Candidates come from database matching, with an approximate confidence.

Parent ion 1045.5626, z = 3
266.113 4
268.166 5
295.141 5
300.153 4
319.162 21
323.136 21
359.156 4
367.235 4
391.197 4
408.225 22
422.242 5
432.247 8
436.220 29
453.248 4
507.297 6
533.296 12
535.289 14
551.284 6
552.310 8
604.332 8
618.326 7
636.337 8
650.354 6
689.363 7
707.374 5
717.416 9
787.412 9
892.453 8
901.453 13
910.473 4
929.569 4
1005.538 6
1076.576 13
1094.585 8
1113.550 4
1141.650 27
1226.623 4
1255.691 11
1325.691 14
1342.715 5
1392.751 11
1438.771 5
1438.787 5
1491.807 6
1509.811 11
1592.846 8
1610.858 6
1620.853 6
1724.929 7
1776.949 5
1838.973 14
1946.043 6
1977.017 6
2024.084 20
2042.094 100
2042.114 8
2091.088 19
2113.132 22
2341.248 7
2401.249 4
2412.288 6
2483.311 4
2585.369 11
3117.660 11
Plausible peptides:
* QGPGLVTAADIAPPAGVEVHNPDLVLATLNGK: 60%
* something else: 40%
Matched peaks:
- 266.11: b3-NH3+
- 268.17: internal PGL
- 300.15: internal ADI
- 323.14: b4-NH3+
- 359.16: internal TAAD
- 367.24: internal PGLV
- 422.24: internal PPAGV
- 436.22: b5-NH3+
- 453.25: b5+
- 535.29: b6-NH3+
- 551.28: internal PPAGVE
- 552.31: b6+
- 636.34: b7-NH3+
- 707.37: b8-NH3+
- 892.45: b10-H2O+
- 910.47: b10+
- 1005.54: b11-H2O+
- 1076.58: b12-H2O+
- 1094.59: b12+
- 1342.72: b15-NH3+
- 1977.02: b21-H2O+
- 2024.08: y20-NH3+
- 2401.25: b25-H2O+
- 2585.37: b27-H2O+

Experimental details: The sample under study is from Streptomyces rimosus subsp. rimosus. Proteolytic enzyme: trypsin. Acquisition was done on Q Exactive HF. Multiply charged fragments may be listed at their singly charged m/z, since the data were charge-deconvoluted.